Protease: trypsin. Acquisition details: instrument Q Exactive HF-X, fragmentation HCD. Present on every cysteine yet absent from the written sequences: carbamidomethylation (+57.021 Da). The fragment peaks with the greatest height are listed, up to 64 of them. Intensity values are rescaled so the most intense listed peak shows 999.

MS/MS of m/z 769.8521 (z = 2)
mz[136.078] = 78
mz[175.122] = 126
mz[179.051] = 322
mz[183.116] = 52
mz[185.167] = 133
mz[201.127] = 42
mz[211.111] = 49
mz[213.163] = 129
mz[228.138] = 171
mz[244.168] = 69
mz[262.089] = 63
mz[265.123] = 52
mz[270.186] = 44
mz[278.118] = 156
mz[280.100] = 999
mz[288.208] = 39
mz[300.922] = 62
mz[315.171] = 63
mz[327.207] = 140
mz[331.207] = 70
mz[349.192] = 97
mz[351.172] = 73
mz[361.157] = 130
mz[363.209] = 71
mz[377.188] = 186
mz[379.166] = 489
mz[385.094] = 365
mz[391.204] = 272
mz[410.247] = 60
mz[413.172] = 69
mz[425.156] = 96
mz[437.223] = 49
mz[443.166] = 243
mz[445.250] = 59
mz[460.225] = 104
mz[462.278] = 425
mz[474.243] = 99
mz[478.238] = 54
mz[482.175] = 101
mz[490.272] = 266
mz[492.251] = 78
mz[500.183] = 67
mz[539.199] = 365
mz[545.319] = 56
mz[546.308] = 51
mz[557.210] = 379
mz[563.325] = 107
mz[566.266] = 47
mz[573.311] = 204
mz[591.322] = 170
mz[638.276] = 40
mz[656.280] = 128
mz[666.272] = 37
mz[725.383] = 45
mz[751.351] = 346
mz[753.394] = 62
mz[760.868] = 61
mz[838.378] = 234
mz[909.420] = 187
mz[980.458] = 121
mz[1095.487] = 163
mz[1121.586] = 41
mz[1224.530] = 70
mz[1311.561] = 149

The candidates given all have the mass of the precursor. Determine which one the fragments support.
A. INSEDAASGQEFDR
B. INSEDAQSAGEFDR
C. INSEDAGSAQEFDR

INSEDAASGQEFDR, listed as A. Series b and y, matched ions: 13 for A, 11 for B and 11 for C.

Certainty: secure
Identified fragments: y1 175.122, b2-NH3 211.111, b2 228.138, b3 315.171, y3 437.223, y4 566.266, y12 2+ 656.280, y6 751.351, y7 838.378, y8 909.420, y9 980.458, y10 1095.487, y11 1224.530, y12 1311.561